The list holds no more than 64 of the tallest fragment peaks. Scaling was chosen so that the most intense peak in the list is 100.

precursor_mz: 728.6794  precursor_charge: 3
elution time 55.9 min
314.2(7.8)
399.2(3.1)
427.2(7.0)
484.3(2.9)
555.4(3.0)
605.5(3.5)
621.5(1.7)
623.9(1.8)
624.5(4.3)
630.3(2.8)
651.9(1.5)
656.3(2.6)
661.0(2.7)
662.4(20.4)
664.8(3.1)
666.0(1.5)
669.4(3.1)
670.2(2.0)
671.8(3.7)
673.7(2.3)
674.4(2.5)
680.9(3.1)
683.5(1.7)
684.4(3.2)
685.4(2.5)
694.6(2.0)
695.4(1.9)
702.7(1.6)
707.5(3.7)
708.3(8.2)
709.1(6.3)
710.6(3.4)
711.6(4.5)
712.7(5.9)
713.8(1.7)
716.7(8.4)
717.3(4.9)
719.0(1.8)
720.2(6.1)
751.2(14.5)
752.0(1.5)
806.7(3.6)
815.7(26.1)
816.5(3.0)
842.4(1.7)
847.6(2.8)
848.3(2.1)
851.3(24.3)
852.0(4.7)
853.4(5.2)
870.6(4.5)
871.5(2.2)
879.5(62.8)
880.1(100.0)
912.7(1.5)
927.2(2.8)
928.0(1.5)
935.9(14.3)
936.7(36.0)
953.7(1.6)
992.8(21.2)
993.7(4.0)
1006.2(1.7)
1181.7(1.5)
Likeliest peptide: AELLGAEYQM[Oxidation]HTVSNYWR
Match probability: 99%
Theoretical neutral mass: 2183.0106 Da
Mass error: +2.6 ppm
Fragment ions: 314.2 b3; 427.2 b4; 484.3 b5; 555.4 b6; 605.5 y9^2; 630.3 b11^2; 662.4 y16^3; 669.4 y10^2; 680.9 b12^2; 684.4 b7; 708.3 y5-17; 751.2 y11^2; 815.7 y12^2; 847.6 b8; 851.3 y13^2; 879.5 y14^2; 935.9 y15^2; 992.8 y16^2

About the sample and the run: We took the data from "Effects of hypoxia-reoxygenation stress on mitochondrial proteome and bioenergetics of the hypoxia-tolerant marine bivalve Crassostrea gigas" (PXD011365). The sample was sourced from Magallana gigas. Sample conditions: material: gill mitochondria. The digestion used trypsin. Note that fragmentation was by CID. Fragment m/z values are accurate only to about 0.5.